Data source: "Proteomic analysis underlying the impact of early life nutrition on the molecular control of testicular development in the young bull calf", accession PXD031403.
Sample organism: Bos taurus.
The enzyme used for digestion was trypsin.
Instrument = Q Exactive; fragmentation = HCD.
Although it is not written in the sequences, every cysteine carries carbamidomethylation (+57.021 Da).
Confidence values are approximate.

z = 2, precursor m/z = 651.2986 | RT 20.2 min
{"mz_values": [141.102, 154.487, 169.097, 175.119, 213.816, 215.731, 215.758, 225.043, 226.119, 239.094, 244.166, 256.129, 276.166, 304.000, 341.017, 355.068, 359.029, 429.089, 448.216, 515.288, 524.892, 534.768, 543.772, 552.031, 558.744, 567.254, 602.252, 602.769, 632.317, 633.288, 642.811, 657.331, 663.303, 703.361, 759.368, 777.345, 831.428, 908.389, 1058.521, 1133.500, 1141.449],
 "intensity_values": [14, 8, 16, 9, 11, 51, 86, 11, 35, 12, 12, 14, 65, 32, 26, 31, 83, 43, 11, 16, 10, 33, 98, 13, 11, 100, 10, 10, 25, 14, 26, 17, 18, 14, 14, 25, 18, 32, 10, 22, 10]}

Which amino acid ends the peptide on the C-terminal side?
Arginine, i.e. R.

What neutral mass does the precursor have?
Taking the proton mass 1.00728 off the m/z and then multiplying by 2 gives 1300.583 Da.

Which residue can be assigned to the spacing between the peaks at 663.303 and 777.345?
The peaks are 114.042 apart, matching asparagine (N) with residue mass 114.043.

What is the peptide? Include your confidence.
PAPQMNGSAGDTR - secure

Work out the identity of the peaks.
141.102 a2, 169.097 b2, 175.119 y1, 276.166 y2, 448.216 y4, 558.744 y11-NH3(2+), 567.254 y11(2+), 602.769 y12(2+), 663.303 y7, 777.345 y8, 908.389 y9, 1133.500 y11

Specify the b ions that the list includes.
b2.

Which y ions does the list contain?
y1, y2, y4, y7, y8, y9, y11 and y12.